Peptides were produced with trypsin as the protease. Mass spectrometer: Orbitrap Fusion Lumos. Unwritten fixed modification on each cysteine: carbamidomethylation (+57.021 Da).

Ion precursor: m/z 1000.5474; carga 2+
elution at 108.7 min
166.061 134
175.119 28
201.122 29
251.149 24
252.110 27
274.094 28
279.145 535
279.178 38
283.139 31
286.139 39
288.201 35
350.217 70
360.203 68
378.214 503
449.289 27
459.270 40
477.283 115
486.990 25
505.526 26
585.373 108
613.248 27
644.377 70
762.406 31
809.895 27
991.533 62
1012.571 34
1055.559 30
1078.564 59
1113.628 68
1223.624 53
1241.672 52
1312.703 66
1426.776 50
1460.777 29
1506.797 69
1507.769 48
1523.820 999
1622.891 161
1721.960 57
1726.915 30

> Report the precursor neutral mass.
Computed: 1999.080 Da. Method: (m/z − 1.00728) × 2.

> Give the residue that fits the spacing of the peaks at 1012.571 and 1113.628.
The gap is 101.057, which matches threonine (T), residue mass 101.048.

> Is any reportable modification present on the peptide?
Yes. Present: formylation on the N-terminus.

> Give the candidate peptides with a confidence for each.
[Formyl]-HLVVPNAQTGQLEPLLSR, 0.90

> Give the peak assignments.
166.061 = b1, 175.119 = y1, 201.122 = internal LS, 251.149 = a2, 279.145 = b2, 283.139 = internal PNA, 350.217 = a3, 360.203 = b3-H2O, 378.214 = b3, 449.289 = a4, 459.270 = b4-H2O, 477.283 = b4, 585.373 = y5, 762.406 = y14^2, 991.533 = prec-H2O^2, 1012.571 = y9, 1113.628 = y10, 1241.672 = y11, 1426.776 = y13, 1506.797 = y14-NH3, 1523.820 = y14, 1622.891 = y15, 1721.960 = y16